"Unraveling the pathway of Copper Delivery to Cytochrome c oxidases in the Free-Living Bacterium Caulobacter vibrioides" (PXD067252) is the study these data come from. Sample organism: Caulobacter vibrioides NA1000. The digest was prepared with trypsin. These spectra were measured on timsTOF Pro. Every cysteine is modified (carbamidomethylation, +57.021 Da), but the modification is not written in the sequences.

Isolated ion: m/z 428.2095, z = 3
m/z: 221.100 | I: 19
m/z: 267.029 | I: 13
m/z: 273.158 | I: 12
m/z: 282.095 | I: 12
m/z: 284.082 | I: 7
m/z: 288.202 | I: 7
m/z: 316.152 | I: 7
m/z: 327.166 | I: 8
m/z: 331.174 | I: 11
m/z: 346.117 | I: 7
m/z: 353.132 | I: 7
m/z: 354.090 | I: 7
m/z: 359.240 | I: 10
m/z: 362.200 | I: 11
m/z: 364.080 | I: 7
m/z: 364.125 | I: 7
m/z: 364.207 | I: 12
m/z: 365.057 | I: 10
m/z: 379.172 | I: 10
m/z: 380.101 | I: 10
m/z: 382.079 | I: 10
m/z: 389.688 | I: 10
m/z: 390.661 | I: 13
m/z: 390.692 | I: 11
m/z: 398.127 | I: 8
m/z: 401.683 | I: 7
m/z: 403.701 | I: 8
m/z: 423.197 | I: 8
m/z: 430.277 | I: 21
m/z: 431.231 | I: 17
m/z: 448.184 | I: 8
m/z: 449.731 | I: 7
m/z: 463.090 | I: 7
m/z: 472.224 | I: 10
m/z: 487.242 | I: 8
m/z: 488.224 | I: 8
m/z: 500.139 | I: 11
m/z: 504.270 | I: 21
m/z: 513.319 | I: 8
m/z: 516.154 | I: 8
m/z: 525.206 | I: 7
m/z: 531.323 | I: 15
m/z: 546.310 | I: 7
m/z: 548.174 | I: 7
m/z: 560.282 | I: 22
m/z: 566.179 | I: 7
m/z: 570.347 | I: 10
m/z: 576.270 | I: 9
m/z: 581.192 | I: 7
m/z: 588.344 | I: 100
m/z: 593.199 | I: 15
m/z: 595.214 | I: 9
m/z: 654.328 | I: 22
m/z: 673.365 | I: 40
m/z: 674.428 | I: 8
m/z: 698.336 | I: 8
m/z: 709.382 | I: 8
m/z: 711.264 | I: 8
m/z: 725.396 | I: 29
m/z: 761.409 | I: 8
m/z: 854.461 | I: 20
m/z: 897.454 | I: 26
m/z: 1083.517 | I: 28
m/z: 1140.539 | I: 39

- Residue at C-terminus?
  That is arginine (R).

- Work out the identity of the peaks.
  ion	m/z
y3	359.240
y4	430.277
y5-H2O	513.319
y5	531.323
y6	588.344
y9	897.454
y11	1083.517
y12	1140.539

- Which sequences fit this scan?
  1) AAGGEGDHGTALAR | high, 99%

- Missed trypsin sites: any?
  No site was missed.

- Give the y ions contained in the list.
  y3, y4, y5, y6, y9, y11 and y12.

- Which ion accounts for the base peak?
  It is y6 at m/z 588.344: the last 6 residues (GTALAR), charge 1+.

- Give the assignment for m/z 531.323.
  mz=531.323; ion=y5; description=the last 5 residues (TALAR), charge 1+